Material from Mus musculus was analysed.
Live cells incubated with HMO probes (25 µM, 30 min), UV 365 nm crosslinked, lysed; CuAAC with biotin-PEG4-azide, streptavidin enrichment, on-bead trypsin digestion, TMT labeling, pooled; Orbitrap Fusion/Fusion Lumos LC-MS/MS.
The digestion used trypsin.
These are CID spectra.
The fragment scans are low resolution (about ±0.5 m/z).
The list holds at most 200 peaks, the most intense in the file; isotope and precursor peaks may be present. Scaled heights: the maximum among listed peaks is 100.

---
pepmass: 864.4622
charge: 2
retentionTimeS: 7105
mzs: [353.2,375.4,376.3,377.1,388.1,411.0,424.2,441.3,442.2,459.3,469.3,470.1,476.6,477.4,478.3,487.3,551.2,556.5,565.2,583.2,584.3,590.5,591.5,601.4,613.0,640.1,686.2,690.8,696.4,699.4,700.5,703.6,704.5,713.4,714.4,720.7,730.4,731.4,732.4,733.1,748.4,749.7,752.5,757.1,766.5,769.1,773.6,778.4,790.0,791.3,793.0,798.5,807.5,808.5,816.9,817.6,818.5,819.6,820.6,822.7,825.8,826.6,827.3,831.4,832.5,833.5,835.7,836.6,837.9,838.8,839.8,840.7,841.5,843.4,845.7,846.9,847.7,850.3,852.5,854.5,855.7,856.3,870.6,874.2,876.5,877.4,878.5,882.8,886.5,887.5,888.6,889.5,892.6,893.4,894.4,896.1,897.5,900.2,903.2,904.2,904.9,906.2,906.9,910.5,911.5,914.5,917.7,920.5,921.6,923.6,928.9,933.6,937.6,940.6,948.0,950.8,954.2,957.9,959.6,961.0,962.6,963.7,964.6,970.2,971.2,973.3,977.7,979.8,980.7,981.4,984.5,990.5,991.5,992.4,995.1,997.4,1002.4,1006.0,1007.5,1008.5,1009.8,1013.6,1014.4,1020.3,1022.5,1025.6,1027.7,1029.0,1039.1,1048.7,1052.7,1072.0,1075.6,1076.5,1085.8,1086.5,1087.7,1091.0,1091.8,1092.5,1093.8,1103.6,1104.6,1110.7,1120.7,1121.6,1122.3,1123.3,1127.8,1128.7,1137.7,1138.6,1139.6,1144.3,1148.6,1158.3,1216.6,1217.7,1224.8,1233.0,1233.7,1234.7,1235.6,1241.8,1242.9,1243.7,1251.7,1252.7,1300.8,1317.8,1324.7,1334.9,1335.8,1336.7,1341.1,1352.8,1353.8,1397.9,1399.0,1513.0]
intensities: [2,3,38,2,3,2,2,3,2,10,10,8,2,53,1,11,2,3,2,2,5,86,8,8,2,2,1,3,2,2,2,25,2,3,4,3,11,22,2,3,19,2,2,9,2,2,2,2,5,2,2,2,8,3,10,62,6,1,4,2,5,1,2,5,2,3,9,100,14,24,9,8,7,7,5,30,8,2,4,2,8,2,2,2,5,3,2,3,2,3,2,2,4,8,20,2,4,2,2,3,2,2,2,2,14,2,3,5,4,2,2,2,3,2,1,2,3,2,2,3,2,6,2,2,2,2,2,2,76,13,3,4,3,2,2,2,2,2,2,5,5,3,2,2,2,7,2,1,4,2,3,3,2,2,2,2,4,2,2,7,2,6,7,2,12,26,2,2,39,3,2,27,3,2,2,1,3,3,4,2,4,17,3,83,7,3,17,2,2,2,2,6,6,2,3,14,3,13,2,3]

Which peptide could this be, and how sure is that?
* NTDGVNFYNILTK[TMT6plex] - confident

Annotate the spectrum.
376.3 = y_1; 459.3 = a_5; 469.3 = b_5-H2O; 477.4 = y_2; 478.3 = y_2 isotope; 487.3 = b_5; 590.5 = y_3; 591.5 = y_3 isotope; 601.4 = b_6; 703.6 = y_4; 704.5 = y_4 isotope; 730.4 = b_7-H2O; 731.4 = b_7-NH3; 732.4 = b_7-NH3 isotope; 748.4 = b_7; 757.1 = y_11^2+; 817.6 = y_5; 818.5 = y_5 isotope; 893.4 = b_8-H2O; 894.4 = b_8-NH3; 911.5 = b_8; 963.7 = y_6-NH3; 964.6 = y_6-NH3 isotope; 980.7 = y_6; 1007.5 = b_9-H2O; 1008.5 = b_9-NH3; 1025.6 = b_9; 1120.7 = b_10-H2O; 1121.6 = b_10-NH3; 1127.8 = y_7; 1128.7 = y_7 isotope; 1138.6 = b_10; 1139.6 = b_10 isotope; 1233.7 = b_11-H2O; 1234.7 = b_11-NH3; 1235.6 = b_11-NH3 isotope; 1241.8 = y_8; 1242.9 = y_8 isotope; 1251.7 = b_11; 1252.7 = b_11 isotope; 1335.8 = b_12-NH3; 1336.7 = b_12-NH3 isotope; 1352.8 = b_12; 1353.8 = b_12 isotope; 1397.9 = y_10; 1399.0 = y_10 isotope; 1513.0 = y_11

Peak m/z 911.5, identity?
The peak at m/z 911.5 is assigned to b_8, which represents the first 8 residues (NTDGVNFY), charge 1+.

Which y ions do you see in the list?
y1, y2, y3, y4, y5, y6, y7, y8, y10 and y11.